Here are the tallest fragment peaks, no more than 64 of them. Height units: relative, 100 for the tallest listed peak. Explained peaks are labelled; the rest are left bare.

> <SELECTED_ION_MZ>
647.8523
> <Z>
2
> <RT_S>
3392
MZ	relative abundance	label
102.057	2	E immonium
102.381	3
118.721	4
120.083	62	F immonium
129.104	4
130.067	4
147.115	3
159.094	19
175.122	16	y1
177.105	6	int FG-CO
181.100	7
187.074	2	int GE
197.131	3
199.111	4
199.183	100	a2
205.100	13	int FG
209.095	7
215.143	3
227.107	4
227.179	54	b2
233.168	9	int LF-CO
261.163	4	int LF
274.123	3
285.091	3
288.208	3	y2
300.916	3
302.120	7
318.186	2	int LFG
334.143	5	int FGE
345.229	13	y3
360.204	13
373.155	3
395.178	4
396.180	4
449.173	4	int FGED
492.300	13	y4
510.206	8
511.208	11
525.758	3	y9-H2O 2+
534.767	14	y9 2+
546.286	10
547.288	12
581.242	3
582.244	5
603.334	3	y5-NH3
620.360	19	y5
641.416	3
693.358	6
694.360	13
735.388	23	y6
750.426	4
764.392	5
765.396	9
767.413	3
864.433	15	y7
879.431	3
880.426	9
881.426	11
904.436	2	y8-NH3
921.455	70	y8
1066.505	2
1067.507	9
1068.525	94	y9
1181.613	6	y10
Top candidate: LLFGEDQFGLR, almost certain
Formula: C60H91N15O17; Precursor mass error: +14.1 ppm; Cleavages seen: 10 of 10; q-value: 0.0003; Species: Brochothrix thermosphacta; Residues whose order the peaks leave open: none

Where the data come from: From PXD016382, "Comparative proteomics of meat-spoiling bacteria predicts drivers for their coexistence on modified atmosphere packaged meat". Sample details: material: bacterial cells; medium: meat simulation medium; time: exponential growth phase. enzyme=trypsin. Measured on Q Exactive HF-X (HCD).